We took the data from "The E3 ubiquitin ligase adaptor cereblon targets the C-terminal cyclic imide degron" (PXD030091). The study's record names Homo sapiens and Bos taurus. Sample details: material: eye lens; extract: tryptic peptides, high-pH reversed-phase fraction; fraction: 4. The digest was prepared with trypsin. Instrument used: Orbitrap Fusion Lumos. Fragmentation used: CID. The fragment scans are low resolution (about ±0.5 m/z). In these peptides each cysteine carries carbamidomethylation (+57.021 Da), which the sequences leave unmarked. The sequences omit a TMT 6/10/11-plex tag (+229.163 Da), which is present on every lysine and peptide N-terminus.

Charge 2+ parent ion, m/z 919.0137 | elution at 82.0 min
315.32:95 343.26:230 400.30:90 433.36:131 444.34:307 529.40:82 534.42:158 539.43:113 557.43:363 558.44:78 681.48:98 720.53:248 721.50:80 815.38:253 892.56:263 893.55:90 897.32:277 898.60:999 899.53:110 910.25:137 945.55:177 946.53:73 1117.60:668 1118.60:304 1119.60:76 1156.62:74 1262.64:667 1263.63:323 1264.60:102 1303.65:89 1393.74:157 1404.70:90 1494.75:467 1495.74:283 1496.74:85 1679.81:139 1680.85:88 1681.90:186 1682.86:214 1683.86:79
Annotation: 315.32 a1, 343.26 b1, 433.36 y2, 444.34 b2, 529.40 a3, 534.42 y3, 539.43 b3-H2O, 557.43 b3, 558.44 b3 M+1, 681.48 y4, 720.53 b4, 721.50 b4 M+1, 892.56 y6, 893.55 y6 M+1, 910.25 p-H2O++, 945.55 b6, 946.53 b6 M+1, 1117.60 y8, 1118.60 y8 M+1, 1156.62 b8, 1262.64 y9-H2O, 1263.63 y9-H2O M+1, 1303.65 b9, 1393.74 y10, 1404.70 b10, 1494.75 y11, 1495.74 y11 M+1
Candidates:
1. ITLYE[Dehydrated]NPNFTGK (90%)
PTMs: dehydration on E5
Calculated monoisotopic mass: 1836.0187 Da
Mass error: -3.2 ppm
Intensity explained: 68%
Cleavages seen: 8 of 11
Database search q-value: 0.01
Protein: Beta-crystallin B2 (CRYBB2, P02522)